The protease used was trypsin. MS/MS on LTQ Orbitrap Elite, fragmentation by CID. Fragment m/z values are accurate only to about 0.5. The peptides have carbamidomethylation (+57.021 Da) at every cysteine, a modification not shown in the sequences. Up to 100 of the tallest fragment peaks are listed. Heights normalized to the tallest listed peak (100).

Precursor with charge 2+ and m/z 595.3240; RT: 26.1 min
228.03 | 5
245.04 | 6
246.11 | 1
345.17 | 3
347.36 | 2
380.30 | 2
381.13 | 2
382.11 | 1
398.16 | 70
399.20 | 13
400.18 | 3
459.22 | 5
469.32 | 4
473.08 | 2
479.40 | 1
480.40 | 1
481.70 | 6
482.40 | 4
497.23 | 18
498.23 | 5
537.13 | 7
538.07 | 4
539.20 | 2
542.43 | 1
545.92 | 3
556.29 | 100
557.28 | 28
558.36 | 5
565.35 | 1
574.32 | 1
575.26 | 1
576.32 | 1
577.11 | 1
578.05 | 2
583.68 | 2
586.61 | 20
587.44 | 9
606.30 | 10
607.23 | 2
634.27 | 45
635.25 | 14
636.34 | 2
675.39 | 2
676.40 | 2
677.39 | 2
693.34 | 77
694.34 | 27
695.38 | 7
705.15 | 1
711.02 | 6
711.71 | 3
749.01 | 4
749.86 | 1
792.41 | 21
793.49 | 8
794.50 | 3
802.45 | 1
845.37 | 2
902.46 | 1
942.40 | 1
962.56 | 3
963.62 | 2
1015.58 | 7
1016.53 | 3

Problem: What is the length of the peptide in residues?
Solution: Residues: 10.

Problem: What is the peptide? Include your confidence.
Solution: [+42.0106]-GQK[+42.0106]VHPNGIR
Probability correct: 99%
Other contenders: none in contention

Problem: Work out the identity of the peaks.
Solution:
- y5, 556.29
- y6, 693.34
- b3, 398.16
- b5, 634.27
- y5+i, 557.28
- y6+i, 694.34
- y7, 792.41
- parent-H2O(2+), 586.61
- b4, 497.23
- b5+i, 635.25
- b3+i, 399.20
- a5, 606.30
- y7+i, 793.49
- b9, 1015.58
- y8(2+), 481.70
- y4, 459.22
- b2, 228.03
- b4+i, 498.23
- a4, 469.32
- y9(2+), 545.92
- y8, 962.56
- y3, 345.17
- b9+i, 1016.53
- y6(2+), 347.36
- b7, 845.37
- y6-NH3, 676.40
- y8+i, 963.62
- b8, 902.46

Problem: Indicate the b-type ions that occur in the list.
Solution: b2, b3, b4, b5, b7, b8 and b9.

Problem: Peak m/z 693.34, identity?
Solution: The annotation at m/z 693.34 is y6, which stands for the last 6 residues (HPNGIR), charge 1+.

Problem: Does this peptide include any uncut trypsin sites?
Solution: Zero.